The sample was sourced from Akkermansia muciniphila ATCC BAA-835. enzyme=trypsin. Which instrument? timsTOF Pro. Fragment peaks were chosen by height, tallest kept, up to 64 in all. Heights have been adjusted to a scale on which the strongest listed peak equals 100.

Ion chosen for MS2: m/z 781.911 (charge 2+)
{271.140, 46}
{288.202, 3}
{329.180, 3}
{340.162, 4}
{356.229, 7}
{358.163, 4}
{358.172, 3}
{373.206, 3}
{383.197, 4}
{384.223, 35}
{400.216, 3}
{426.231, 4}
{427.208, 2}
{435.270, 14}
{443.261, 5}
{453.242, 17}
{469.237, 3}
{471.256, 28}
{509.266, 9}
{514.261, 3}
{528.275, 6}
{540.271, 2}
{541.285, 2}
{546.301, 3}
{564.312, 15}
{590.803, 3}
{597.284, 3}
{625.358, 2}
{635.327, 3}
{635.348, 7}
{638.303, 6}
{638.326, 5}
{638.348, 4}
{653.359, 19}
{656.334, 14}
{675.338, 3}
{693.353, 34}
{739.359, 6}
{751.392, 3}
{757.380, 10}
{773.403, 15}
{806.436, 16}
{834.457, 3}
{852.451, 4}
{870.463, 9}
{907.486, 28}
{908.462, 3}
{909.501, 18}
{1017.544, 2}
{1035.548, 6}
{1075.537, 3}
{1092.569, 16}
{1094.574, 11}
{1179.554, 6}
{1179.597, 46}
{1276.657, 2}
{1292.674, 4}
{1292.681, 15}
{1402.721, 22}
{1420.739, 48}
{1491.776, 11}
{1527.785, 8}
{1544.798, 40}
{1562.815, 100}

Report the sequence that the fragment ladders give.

Precursor m/z 781.911, charge 2+, neutral mass 1561.807 Da.

Reading the y ions from the C-terminus, with water plus a proton (19.018) as the start:
y2 288.202: +269.184 = tentatively L/I + R, order unknown
y3 435.270: +147.068 = F
y4 564.312: +129.042 = E
y5 693.353: +129.041 = E
y6 806.436: +113.083 = L/I
y7 907.486: +101.050 = T
y8 1035.548: +128.062 = Q
y9 1092.569: +57.021 = G
y10 1179.597: +87.028 = S
y11 1292.681: +113.084 = L/I
y12 1420.739: +128.058 = Q
y13 1491.776: +71.037 = A
Remaining mass between the last y ion and MH+: 71.04 = A

b series, reading in from the N-terminus, initial value a proton (1.007):
b(n) 271.140: +270.133 = tentatively N + R, order unknown
b(n) 384.223: +113.083 = L/I
b(n) 471.256: +87.033 = S
b(n) 528.275: +57.019 = G
b(n) 656.334: +128.059 = Q
b(n) 757.380: +101.046 = T
b(n) 870.463: +113.083 = L/I

Partial sequence: AAQLSGQTLEEF[269.184]. Mass does not tell L from I, so L stands for either.

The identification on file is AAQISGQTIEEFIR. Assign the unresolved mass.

269.184 = IR (calculated 269.185)
Whole peptide: calculated 1561.810 Da, measured 1561.807.

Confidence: 99%
Annotated peaks: 271.140 (b3), 288.202 (y2), 329.180 (int. QIS), 356.229 (a4), 384.223 (b4), 400.216 (int. AQIS), 435.270 (y3), 443.261 (a5), 453.242 (b5-H2O), 471.256 (b5), 509.266 (y8-H2O^2), 528.275 (b6), 546.301 (y4-H2O), 564.312 (y4), 638.326 (b7-H2O), 656.334 (b7), 675.338 (y5-H2O), 693.353 (y5), 757.380 (b8), 773.403 (p-NH3^2), 806.436 (y6), 852.451 (b9-H2O), 870.463 (b9), 907.486 (y7), 1035.548 (y8), 1075.537 (y9-NH3), 1092.569 (y9), 1179.597 (y10), 1292.681 (y11), 1402.721 (y12-H2O), 1420.739 (y12), 1491.776 (y13), 1562.815 (p)